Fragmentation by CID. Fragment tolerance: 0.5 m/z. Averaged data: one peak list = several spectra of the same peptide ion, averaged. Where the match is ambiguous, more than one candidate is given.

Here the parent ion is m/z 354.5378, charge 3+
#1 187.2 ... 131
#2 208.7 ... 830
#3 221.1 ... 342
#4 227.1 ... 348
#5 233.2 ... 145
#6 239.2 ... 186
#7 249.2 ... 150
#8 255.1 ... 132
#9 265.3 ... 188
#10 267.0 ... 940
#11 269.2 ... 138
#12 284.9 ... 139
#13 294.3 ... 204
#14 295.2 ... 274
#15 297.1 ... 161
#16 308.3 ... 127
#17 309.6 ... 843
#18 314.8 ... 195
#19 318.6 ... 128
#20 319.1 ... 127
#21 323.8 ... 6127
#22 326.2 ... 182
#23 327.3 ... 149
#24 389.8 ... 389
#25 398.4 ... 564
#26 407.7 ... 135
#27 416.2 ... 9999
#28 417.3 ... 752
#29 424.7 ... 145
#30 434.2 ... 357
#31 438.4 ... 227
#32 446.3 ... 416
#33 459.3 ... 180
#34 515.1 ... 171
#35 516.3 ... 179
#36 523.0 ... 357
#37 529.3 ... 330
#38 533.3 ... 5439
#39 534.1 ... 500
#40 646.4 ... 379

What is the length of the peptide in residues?
It has 10 residues.

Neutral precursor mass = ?
Take the m/z, subtract 1.00728, multiply what remains by 3, and you get 1060.592 Da.

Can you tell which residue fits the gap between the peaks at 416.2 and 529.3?
The gap amounts to 113.1; the matching residue is leucine or isoleucine (L/I) at residue mass 113.1.

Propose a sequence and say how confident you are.
FTGQVLPTAK
Chance of being right: 0.99
Other contenders: -

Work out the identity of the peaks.
y4++ 208.7, a2 221.1, b5++ 267.0, b6++ 323.8, y4 416.2, y4 13C 417.3, b4 434.2, y5 529.3, b5 533.3, b6 646.4